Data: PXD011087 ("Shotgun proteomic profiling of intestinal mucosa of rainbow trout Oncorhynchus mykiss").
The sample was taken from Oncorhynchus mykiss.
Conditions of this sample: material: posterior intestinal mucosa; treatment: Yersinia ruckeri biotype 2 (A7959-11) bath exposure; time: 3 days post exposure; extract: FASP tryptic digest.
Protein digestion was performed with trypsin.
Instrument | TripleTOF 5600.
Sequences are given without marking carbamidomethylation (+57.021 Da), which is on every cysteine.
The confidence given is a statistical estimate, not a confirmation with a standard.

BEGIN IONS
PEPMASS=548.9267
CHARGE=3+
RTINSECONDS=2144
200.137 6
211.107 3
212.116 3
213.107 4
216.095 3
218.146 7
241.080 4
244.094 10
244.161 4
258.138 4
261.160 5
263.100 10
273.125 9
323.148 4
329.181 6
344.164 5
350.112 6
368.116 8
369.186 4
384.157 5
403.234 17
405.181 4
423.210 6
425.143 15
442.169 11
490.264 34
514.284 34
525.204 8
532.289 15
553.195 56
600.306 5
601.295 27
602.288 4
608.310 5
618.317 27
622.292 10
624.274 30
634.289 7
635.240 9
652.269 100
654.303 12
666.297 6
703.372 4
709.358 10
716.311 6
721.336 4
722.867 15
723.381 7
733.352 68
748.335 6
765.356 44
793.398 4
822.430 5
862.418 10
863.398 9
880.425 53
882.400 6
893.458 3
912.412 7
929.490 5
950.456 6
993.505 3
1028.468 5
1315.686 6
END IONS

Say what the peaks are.
218.146 is y2 +AK | 403.234 is y4 +GQ | 490.264 is y5 +S | 618.317 is y6 +Q | 733.352 is y7 +D | 880.425 is y8 +F | 993.505 is y9 +L | 368.116 is b3 +DDH | 425.143 is b4 +G | 553.195 is b5 +Q | 652.269 is b6 +V | 765.356 is b7 +L | 912.412 is b8 +F | 329.181 is y3-NH3 | 600.306 is y6-H2O | 601.295 is y6-NH3 | 716.311 is y7-NH3 | 862.418 is y8-H2O | 863.398 is y8-NH3 | 350.112 is b3-H2O | 635.240 is b6-NH3 | 748.335 is b7-NH3 | 525.204 is a5 | 624.274 is a6 | 244.094 is DQ internal | 261.160 is LF internal | 323.148 is HGQ internal

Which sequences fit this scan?
1. DDHGQVLFDQSGQAK (99%)

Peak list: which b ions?
b3, b4, b5, b6, b7 and b8.

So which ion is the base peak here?
Assignment for m/z 652.269: b6, i.e. the first 6 residues (DDHGQV), charge 1+.